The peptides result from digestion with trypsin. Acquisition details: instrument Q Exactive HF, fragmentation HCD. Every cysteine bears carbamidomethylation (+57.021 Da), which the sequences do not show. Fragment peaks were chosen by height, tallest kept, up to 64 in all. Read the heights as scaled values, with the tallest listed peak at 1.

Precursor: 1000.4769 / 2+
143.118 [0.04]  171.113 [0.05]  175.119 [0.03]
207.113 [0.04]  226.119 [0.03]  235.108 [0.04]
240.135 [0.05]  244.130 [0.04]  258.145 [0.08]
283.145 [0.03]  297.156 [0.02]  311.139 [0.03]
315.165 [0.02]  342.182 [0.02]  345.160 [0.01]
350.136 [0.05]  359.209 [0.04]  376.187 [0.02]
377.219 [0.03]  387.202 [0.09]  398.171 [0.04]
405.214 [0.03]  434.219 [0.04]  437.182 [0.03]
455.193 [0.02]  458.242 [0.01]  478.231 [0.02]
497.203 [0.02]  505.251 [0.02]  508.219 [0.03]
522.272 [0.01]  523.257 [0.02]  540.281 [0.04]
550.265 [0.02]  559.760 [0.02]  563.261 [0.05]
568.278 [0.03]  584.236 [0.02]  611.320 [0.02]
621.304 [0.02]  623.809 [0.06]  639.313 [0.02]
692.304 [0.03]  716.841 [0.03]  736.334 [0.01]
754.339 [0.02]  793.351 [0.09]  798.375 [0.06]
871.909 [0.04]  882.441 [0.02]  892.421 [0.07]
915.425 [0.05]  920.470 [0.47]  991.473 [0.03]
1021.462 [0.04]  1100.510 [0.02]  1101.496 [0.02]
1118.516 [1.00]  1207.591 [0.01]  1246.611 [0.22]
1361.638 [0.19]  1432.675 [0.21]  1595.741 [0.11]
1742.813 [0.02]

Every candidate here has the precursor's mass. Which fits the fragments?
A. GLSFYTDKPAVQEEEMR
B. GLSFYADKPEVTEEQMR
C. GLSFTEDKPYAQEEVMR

GLSFYADKPEVTEEQMR, choice B. b and y ions that find a matching peak: 13 for A, 27 for B and 9 for C.

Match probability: 99%
Annotated peaks:
y1: 175.119
y3: 434.219
y4: 563.261
y5: 692.304
y6: 793.351
y7: 892.421
y8: 1021.462
y9: 1118.516
y9^2: 559.760
y10: 1246.611
y10^2: 623.809
y11: 1361.638
y12: 1432.675
y12^2: 716.841
y13: 1595.741
y13^2: 798.375
y14: 1742.813
y14^2: 871.909
y15^2: 915.425
b2: 171.113
b3: 258.145
b4: 405.214
b5: 568.278
b6: 639.313
b7: 754.339
b8: 882.441
b11: 1207.591
y9-18: 1100.510
y9-17: 1101.496
b3-18: 240.135
b4-18: 387.202
b5-18: 550.265
b6-18: 621.304
b7-18: 736.334
a2: 143.118
a4: 377.219
a5: 540.281
a6: 611.320
precursor-18^2: 991.473
int SF-28: 207.113
int SF: 235.108
int DK: 244.130
int FY-28: 283.145
int FY: 311.139
int ADK: 315.165
int YAD: 350.136
int SFY: 398.171
int YADK: 478.231
int FYAD: 497.203